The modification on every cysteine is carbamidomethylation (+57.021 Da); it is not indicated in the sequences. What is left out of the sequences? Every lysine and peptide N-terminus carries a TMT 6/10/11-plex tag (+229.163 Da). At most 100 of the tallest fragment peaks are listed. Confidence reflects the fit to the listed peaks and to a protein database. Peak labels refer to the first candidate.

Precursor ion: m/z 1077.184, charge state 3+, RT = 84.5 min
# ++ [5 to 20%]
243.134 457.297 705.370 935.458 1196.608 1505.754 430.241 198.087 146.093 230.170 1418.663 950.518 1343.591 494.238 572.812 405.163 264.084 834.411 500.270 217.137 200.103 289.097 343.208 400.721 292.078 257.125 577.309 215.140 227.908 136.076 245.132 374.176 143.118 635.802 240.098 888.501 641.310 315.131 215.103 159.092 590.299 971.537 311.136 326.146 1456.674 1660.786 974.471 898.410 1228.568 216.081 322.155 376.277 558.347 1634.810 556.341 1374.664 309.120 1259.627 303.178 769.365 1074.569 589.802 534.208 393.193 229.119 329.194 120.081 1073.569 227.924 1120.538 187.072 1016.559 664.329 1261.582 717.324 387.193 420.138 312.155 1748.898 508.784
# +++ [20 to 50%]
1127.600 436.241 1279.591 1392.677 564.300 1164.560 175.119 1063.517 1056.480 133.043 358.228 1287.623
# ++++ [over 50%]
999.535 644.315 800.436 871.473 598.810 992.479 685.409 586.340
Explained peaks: b7 = 999.535, b5 = 800.436, b6 = 871.473, y9-64 = 992.479, b4 = 685.409, b3 = 586.340, b8 = 1127.600, y12-64 = 1279.591, y13-64 = 1392.677, y11-64 = 1164.560, y1 = 175.119, y10-64 = 1063.517, y9 = 1056.480, immonium C(cam) = 133.043, b1 = 358.228, b9 = 1287.623, b2 = 457.297, y6-64 = 705.370, y8-64 = 935.458, y14-64 = 1505.754, y4-64 = 430.241, intact tag = 230.170, b10 = 1418.663, y12 = 1343.591, y4 = 494.238, int. CML = 405.163, y7-64 = 834.411, y5-64 = 577.309, int. MLE = 374.176, y5 = 641.310, int. DAQ = 315.131, a7 = 971.537, y13 = 1456.674, b12 = 1660.786, y7 = 898.410, y11 = 1228.568, y2 = 322.155, a3 = 558.347, y15-64 = 1634.810, a9 = 1259.627, y6 = 769.365, int. CMLE = 534.208, y3 = 393.193, y3-64 = 329.194, immonium F = 120.081, int. QCM = 420.138, y5-18^2 = 312.155
Peptide: QVEVDAQQCMLEILDTAGTEQFTAM(ox)R (confidence 0.99)
Elemental formula: C132[13C]4H222N35[15N]O48S3
Intensity explained: 61%
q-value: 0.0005
Order not fixed by the main ion series: L11-E12, T16-A17, G18-T19

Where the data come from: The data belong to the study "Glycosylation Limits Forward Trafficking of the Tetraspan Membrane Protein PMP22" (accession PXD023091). Sample from Homo sapiens. The sample: strain: HEK293; material: cell lysate; treatment: anti-myc co-immunoprecipitation (PMP22 bait); extract: anti-myc immunoprecipitate; method: TMT 6-plex, MudPIT LC-MS/MS. The protein sample was treated with trypsin for digestion. Which fragmentation method? HCD.